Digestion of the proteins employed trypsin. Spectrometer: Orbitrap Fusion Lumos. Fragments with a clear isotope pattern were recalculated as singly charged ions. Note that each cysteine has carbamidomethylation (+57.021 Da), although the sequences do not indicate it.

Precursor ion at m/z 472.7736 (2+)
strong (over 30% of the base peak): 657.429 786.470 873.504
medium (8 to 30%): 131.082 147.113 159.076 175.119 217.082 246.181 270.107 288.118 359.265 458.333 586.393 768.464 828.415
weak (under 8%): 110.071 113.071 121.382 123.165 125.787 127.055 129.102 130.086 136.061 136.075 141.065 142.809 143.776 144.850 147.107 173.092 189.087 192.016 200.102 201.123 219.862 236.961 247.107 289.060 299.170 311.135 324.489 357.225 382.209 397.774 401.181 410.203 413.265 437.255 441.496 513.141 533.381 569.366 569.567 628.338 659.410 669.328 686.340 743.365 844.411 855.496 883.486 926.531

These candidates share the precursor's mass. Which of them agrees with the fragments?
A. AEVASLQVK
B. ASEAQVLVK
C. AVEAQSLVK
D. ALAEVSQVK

ASEAQVLVK, labeled B. b and y ions matched in the spectrum: 4 for A, 11 for B, 5 for C and 4 for D.

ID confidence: 0.99
Peak assignments: 129.10 = y1-18; 130.09 = y1-17; 131.08 = a2; 141.07 = b2-18; 147.11 = y1; 159.08 = b2; 189.09 = SE-28 internal; 200.10 = AQ internal; 217.08 = SE internal; 246.18 = y2; 270.11 = b3-18; 288.12 = b3; 299.17 = AQV internal; 359.27 = y3; 437.26 = y8^2; 458.33 = y4; 569.37 = y5-17; 586.39 = y5; 657.43 = y6; 768.46 = y7-18; 786.47 = y7; 855.50 = y8-18; 873.50 = y8